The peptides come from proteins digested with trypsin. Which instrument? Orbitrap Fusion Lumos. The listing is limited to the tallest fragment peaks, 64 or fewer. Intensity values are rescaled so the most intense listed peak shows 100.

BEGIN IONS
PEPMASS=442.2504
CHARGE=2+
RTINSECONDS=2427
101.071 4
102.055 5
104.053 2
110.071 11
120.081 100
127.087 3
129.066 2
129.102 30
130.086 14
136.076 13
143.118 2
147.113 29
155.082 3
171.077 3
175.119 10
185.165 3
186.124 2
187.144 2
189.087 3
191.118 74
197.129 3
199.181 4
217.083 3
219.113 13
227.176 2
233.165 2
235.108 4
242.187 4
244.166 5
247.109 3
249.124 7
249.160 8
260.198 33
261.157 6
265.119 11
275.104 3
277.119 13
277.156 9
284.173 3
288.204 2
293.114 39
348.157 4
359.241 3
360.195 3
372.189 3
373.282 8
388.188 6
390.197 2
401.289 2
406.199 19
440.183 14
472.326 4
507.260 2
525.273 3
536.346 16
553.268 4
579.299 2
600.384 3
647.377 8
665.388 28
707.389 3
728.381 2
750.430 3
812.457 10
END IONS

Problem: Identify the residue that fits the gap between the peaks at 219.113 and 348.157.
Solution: A difference of 129.044 is observed; it matches glutamate (E), residue mass 129.043.

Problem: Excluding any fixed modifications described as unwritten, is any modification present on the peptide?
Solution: No modification to report.

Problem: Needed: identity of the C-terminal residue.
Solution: Lysine, symbol K.

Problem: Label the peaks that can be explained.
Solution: {"E immonium": 102.055, "F immonium": 120.081, "y1-H2O+": 129.102, "y1-NH3+": 130.086, "Y immonium": 136.076, "y1+": 147.113, "a2+": 191.118, "internal LI-CO": 199.181, "b2+": 219.113, "internal LI": 227.176, "y2-H2O+": 242.187, "internal YL-CO": 249.160, "y2+": 260.198, "internal EY-CO": 265.119, "internal EY-H2O": 275.104, "internal YL": 277.156, "internal EY": 293.114, "b3+": 348.157, "y3+": 373.282, "internal EYL-H2O": 388.188, "internal EYL": 406.199, "y4+": 536.346, "y5-H2O+": 647.377, "y5+": 665.388}

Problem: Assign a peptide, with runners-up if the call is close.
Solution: {"FAEYLIK": "high"}